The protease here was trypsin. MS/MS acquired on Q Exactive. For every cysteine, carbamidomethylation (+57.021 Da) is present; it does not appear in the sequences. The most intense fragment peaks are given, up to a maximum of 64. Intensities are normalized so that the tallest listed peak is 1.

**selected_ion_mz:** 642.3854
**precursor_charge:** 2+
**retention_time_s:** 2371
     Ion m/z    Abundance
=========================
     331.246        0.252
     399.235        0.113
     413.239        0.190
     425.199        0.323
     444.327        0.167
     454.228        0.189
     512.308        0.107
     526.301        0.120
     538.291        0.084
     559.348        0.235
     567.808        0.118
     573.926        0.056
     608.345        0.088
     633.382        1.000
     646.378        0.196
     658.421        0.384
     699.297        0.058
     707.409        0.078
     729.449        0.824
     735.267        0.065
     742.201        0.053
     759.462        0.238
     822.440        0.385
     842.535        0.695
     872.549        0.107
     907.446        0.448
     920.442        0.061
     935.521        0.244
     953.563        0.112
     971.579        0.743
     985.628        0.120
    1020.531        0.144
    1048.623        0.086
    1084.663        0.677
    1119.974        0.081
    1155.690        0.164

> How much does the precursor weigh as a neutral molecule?
1282.756 Da, where the mass equals 2 times (m/z − 1.00728).

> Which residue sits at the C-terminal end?
K (lysine).

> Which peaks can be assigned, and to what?
444.327 -> y(4)+; 559.348 -> y(5)+ +D; 658.421 -> y(6)+ +V; 729.449 -> y(7)+ +A; 842.535 -> y(8)+ +L; 971.579 -> y(9)+ +E; 1084.663 -> y(10)+ +I; 1155.690 -> y(11)+ +A; 953.563 -> y(9)-H2O+; 425.199 -> b(4)-NH3+; 538.291 -> b(5)-NH3+; 608.345 -> b(6)-H2O+; 707.409 -> b(7)-H2O+; 822.440 -> b(8)-H2O+; 935.521 -> b(9)-H2O+; 1048.623 -> b(10)-H2O+; 633.382 -> parent-H2O++; 413.239 -> ELAV internal

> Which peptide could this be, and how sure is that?
QAIELAVDILAK
Confidence in the match: very strong
Competing matches: none found

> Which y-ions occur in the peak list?
y4, y5, y6, y7, y8, y9, y10 and y11.

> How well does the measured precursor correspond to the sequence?
Calculation gives m/z 642.3821, hence an error of +5.1 ppm.

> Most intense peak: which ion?
You are looking at parent-H2O++ at m/z 633.382, which corresponds to the whole peptide after loss of water.

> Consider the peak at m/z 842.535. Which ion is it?
Peak m/z 842.535 -> y(8)+: the last 8 residues (LAVDILAK), charge 1+.